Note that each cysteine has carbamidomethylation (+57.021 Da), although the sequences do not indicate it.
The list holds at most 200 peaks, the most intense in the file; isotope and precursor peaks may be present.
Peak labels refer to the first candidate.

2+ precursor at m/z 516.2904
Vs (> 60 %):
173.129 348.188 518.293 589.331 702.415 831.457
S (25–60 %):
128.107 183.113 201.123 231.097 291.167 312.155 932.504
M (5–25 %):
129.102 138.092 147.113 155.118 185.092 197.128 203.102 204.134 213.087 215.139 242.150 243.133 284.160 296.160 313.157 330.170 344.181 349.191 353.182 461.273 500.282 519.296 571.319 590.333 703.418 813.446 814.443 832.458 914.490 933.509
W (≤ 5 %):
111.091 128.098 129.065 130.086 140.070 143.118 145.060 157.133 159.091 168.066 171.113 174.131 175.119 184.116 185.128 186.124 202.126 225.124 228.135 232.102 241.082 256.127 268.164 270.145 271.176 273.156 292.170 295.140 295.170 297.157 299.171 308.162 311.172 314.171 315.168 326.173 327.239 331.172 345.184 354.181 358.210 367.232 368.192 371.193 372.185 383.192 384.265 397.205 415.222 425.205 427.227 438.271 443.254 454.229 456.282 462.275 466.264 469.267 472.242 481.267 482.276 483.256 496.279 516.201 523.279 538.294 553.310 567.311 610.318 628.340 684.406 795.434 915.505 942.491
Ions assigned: 147.113 y(1), 204.134 y(2), 291.167 y(3), 348.188 y(4), 461.273 y(5), 518.293 y(6), 589.331 y(7), 295.170 y(7)^2, 702.415 y(8), 831.457 y(9), 932.504 y(10), 201.123 b(2), 330.170 b(3), 443.254 b(4), 129.102 y(1)-H2O, 130.086 y(1)-NH3, 186.124 y(2)-H2O, 273.156 y(3)-H2O, 500.282 y(6)-H2O, 813.446 y(9)-H2O, 914.490 y(10)-H2O, 183.113 b(2)-H2O, 312.155 b(3)-H2O, 496.279 b(5)-H2O, 173.129 a(2), 129.065 internal AG, 143.118 internal GL-CO, 145.060 internal GS, 157.133 internal LA-CO, 171.113 internal GL, 185.128 internal LA, 203.102 internal TE-CO, 213.087 internal TE-H2O, 215.139 internal EL-CO, 225.124 internal EL-H2O, 228.135 internal GLG, 231.097 internal TE, 242.150 internal LAG, 243.133 internal EL, 296.160 internal ELA-H2O, 299.171 internal AGLG, 314.171 internal ELA, 315.168 internal GLGS, 326.173 internal TEL-H2O, 344.181 internal TEL, 371.193 internal ELAG, 415.222 internal TELA, 174.131 a(2)+i, 184.116 b(2)-H2O+i, 202.126 b(2)+i, 232.102 internal TE+i, 292.170 y(3)+i, 313.157 b(3)-H2O+i, 331.172 b(3)+i, 345.184 internal TEL+i, 349.191 y(4)+i, 462.275 y(5)+i, 519.296 y(6)+i, 590.333 y(7)+i, 703.418 y(8)+i, 814.443 y(9)-H2O+i, 832.458 y(9)+i, 933.509 y(10)+i
Sequence: VTELAGLGSGK - very high, 99%
Formula: C44H78N12O16 | Mass error: +0.4 ppm | Matched intensity: 86% | Cleavages seen: 10 of 10 | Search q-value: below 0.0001 | Protein's organism: Solanum lycopersicum | Order not fixed by the main ion series: none

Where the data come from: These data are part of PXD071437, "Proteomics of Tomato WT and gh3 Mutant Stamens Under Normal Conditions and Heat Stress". Sample from Solanum lycopersicum. Conditions of this sample: strain: Micro-Tom; material: stamens from 10 mm floral buds. Enzyme: trypsin. Instrument | Q Exactive.